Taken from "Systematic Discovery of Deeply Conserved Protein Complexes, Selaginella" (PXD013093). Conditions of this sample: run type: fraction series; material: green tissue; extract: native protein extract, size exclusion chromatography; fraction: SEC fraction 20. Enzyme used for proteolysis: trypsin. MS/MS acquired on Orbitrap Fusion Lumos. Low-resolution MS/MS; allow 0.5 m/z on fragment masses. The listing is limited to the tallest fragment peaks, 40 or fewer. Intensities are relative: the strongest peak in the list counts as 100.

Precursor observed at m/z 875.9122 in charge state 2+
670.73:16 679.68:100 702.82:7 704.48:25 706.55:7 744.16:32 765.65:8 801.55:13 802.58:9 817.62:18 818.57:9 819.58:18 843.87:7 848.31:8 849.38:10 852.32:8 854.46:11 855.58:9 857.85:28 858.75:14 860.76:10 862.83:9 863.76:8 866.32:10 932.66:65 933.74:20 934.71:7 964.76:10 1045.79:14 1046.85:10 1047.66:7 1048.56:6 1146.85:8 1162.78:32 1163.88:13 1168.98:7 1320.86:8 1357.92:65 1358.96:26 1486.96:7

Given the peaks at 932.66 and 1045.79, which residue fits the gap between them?
They sit 113.13 apart, and that matches leucine or isoleucine (L/I) (residue mass 113.08).

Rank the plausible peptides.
{"TYEPNTIDLGDLDER": 0.99}

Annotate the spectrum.
y6	704.48
y7	817.62
y8	932.66
y9	1045.79
y10	1146.85
y12	1357.92
y12(2+)	679.68
y13	1486.96
y13(2+)	744.16
b6	706.55
b7	819.58
b9	1047.66
b7-18	801.55
y7 isotope	818.57
y8 isotope	933.74
y9 isotope	1046.85
b9 isotope	1048.56
y12 isotope	1358.96